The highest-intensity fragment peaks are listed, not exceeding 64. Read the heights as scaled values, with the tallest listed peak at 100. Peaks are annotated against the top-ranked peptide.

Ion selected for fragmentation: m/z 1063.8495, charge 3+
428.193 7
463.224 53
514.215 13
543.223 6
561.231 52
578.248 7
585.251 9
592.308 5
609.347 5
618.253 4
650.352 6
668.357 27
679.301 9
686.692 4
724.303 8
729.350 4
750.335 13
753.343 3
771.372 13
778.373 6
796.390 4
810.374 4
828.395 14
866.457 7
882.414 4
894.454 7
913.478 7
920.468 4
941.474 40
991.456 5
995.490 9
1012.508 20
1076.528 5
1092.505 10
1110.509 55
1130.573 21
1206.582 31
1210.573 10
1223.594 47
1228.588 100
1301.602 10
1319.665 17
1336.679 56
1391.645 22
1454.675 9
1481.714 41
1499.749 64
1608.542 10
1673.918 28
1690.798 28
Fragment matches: 463.224 y4, 578.248 y5 +D, 679.301 y6 +T, 750.335 y7 +A, 1130.573 y11, 1690.798 y17, 609.347 b7, 866.457 b10 +GEA, 995.490 b11 +E, 1110.509 b12 +D, 1223.594 b13 +L, 1336.679 b14 +L, 1499.749 b15 +Y, 592.308 b7-NH3, 778.373 b9-NH3, 1092.505 b12-H2O, 1206.582 b13-NH3, 1319.665 b14-NH3, 1481.714 b15-H2O, 561.231 int(PGGSFD)
Hits:
1. VAGNGPLGEAEDLLYPGGSFDPLGLATDPEAF [90%]
Modifications: none
Precursor error: +2.4 ppm
Explained intensity: 57%
Backbone bonds with an ion: 12 of 31
Neutral mass: 3188.527 Da

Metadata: Organism: Arabidopsis thaliana. Sample conditions: strain: Col-0; time: 2.5 weeks growth; medium: soil, 16 hour photoperiod. Digest: trypsin. Note that the instrument was Q Exactive.